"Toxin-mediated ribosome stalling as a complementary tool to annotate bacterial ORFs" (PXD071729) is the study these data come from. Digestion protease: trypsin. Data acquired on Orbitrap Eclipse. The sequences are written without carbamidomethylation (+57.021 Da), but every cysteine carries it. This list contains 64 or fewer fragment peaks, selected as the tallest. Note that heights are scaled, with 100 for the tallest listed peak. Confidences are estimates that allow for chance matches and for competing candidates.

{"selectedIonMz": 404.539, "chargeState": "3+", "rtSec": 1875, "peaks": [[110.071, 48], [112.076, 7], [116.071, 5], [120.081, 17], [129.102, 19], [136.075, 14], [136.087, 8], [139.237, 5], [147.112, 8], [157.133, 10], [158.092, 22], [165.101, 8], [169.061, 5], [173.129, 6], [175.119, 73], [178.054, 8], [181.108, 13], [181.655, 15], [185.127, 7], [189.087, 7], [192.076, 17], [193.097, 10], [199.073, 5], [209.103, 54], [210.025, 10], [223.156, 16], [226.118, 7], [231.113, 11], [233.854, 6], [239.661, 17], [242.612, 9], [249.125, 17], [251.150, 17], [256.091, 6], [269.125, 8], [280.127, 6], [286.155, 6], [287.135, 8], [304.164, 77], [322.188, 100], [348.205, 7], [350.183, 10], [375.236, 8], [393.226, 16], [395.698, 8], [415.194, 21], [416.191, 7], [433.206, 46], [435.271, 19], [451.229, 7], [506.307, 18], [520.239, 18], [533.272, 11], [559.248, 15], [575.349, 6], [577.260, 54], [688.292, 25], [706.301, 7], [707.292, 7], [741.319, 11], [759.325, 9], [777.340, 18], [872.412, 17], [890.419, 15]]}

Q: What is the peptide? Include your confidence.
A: LAHLAEGSEER
Confidence: very strong
Lower-ranked matches: none in contention

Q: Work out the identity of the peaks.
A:
110.07  Imm-H
157.13  a2+
158.09  y1-NH3+
175.12  y1+
181.11  int. AH-CO
185.13  b2+
209.10  int. AH
223.16  int. HL-CO
251.15  int. HL
280.13  y5-H2O++
286.16  y2-H2O+
287.14  y2-NH3+
304.16  y2+
322.19  b3+
393.23  int. AHLA
415.19  y3-H2O+
433.21  y3+
435.27  b4+
451.23  int. HLAE
506.31  b5+
520.24  y4+
559.25  y5-H2O+
577.26  y5+
688.29  y6-H2O+
706.30  y6+
759.33  y7-H2O+
777.34  y7+
872.41  y8-H2O+
890.42  y8+

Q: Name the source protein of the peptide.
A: Nitrate reductase alpha subunit (narG, P9WJQ3), residues 980 to 990.